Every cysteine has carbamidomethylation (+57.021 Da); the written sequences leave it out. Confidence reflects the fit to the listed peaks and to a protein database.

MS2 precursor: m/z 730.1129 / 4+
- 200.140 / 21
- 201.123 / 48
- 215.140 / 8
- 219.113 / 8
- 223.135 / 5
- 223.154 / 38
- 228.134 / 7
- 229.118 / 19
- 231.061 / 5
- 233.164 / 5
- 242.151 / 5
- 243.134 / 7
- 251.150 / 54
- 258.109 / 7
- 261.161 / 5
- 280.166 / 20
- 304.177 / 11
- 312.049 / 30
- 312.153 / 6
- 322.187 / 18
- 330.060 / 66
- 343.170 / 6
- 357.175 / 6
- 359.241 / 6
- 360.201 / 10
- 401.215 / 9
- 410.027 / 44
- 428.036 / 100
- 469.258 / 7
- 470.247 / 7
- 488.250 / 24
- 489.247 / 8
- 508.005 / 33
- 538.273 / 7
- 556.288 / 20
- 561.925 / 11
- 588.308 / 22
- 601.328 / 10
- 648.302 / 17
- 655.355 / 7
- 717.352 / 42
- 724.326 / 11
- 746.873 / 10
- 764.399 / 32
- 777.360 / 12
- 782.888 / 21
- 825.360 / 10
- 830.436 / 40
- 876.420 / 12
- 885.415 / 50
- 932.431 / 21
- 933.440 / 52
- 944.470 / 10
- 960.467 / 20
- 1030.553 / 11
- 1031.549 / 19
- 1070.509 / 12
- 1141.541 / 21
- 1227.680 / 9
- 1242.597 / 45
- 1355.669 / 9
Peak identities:
251.150 b2
933.440 y8
885.415 b8
1242.597 y11
223.154 a2
1141.541 y10
556.288 b5
960.467 y18²⁺
322.187 b3
648.302 y5
777.360 y6
876.420 y7
1070.509 y9
304.177 b3-H2O
746.873 y13²⁺
1355.669 y12
469.258 b4
655.355 b6
538.273 b5-H2O
258.109 int. DAA
357.175 int. DAAV
359.241 y3
242.151 int. AAV
Proposed sequence: HLAFSVDDIDAAVAHLTAHGVECEAIR
ID confidence: 99%
Chemical formula: C126H197N37O41S
Bonds covered: 17 of 26
Order not shown by the fragments: H1-L2, D10-A14, C23-E24, A25-R27
Probable second peptide in the scan: IFTEDGVSIPVTVIEVEANR (3+, m/z 730.05): b2 261.161, y3 360.201, y5 588.308, y6 717.352, y7 830.436, y9 1030.553

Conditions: This one is from Klebsiella pneumoniae. Conditions of this sample: extract: phosphopeptide enrichment. Proteolysis was carried out with trypsin. Tandem mass spectra were obtained on TripleTOF 5600.